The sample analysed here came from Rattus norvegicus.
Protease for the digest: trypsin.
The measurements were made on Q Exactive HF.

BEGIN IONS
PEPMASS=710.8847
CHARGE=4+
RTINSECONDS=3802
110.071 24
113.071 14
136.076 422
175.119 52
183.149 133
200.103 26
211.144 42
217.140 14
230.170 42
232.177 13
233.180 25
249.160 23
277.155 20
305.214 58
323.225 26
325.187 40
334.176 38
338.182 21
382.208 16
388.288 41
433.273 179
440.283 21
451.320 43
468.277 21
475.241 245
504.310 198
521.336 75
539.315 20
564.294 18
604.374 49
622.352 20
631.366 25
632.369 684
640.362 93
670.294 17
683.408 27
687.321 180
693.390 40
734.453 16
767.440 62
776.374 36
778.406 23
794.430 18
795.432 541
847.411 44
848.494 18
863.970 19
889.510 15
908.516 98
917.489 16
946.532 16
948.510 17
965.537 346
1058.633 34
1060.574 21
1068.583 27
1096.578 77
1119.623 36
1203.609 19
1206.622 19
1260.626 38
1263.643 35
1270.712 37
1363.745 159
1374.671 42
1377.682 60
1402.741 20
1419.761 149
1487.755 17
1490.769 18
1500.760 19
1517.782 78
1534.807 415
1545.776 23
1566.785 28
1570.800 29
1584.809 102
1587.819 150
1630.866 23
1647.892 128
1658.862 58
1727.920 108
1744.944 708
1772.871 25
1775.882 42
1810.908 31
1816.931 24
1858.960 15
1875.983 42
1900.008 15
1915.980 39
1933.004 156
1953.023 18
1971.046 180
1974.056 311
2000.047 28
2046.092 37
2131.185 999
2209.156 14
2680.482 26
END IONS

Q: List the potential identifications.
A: [TMTpro]-QAQYLGMPINGPFK[TMTpro]PDHYR
Confidence: 99%

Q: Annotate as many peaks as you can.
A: {"175.119": "y1", "338.182": "y2", "475.241": "y3", "687.321": "y5", "1119.623": "y6", "1363.745": "y8", "1534.807": "y10", "1647.892": "y11", "1744.944": "y12", "1875.983": "y13", "1933.004": "y14", "2046.092": "y15", "2209.156": "y16", "433.273": "b1", "504.310": "b2", "632.369": "b3", "795.432": "b4", "908.516": "b5", "965.537": "b6", "1096.578": "b7", "670.294": "y5-NH3", "1517.782": "y10-NH3", "1630.866": "y11-NH3", "1727.920": "y12-NH3", "863.970": "y12-H2O++", "1858.960": "y13-NH3", "1915.980": "y14-NH3", "778.406": "b4-NH3", "948.510": "b6-NH3", "1402.741": "b10-H2O", "604.374": "a3", "767.440": "a4", "1068.583": "a7", "183.149": "internal PI-CO", "200.103": "internal AQ", "211.144": "internal PI", "249.160": "internal YL-CO", "277.155": "internal YL", "325.187": "internal PIN", "334.176": "internal YLG", "382.208": "internal PING", "734.453": "internal GPFK[TMTpro]", "889.510": "internal PFK[TMTpro]PD", "110.071": "imm. H", "136.076": "imm. Y", "305.214": "whole tag"}

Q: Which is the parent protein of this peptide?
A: Adenosylhomocysteinase (Ahcy, P10760), residues 413 to 431.

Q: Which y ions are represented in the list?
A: y1, y2, y3, y5, y6, y8, y10, y11, y12, y13, y14, y15 and y16.

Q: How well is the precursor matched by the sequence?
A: The theoretical m/z is 710.8845, which gives an error of +0.3 ppm.